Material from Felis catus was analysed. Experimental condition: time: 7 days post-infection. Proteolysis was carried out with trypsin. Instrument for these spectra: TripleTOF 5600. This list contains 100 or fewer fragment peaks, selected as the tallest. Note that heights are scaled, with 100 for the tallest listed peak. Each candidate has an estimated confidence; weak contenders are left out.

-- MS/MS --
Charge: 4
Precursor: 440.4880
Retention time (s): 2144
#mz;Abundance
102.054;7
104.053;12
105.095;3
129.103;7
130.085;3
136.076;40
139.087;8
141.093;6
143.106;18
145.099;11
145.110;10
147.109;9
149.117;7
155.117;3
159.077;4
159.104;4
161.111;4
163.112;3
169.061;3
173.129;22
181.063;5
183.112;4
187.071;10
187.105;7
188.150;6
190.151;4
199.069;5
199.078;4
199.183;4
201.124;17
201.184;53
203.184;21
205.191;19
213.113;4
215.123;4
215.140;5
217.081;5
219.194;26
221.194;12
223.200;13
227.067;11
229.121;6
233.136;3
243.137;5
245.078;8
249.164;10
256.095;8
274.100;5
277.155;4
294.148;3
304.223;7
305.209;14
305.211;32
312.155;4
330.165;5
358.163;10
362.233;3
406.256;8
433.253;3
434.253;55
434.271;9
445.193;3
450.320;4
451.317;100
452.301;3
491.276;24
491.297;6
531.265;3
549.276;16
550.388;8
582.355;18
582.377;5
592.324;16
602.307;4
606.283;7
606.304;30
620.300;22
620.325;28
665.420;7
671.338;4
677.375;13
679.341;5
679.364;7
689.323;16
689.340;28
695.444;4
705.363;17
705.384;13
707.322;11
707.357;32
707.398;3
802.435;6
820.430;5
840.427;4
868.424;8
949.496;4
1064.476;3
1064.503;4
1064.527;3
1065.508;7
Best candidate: [iTRAQ8plex]-EGESLEDLMK[iTRAQ8plex]
Reliability: 99%
Alternative assignments: none
Molecular formula: C61[13C]14H127N17[15N]2O26S | Matched intensity: 37% | Bond coverage: 9 of 9 | Measured neutral mass: 1757.923 Da | Residues whose order the peaks leave open: none
Marked peaks:
y1: 451.317
b1: 434.253
cleaved tag: 305.211
b4: 707.357
b4-18: 689.340
b3: 620.325
b2: 491.276
y2: 582.355
a3: 592.324
imm M: 104.053
internal LED: 358.163
a1: 406.256
imm E: 102.054
b5-18: 802.435
b5: 820.430
internal GES: 274.100
internal ESL: 330.165
b3-18: 602.307
b7: 1064.503
internal ESL-18: 312.155
y3: 695.444
b6: 949.496
internal SLED: 445.193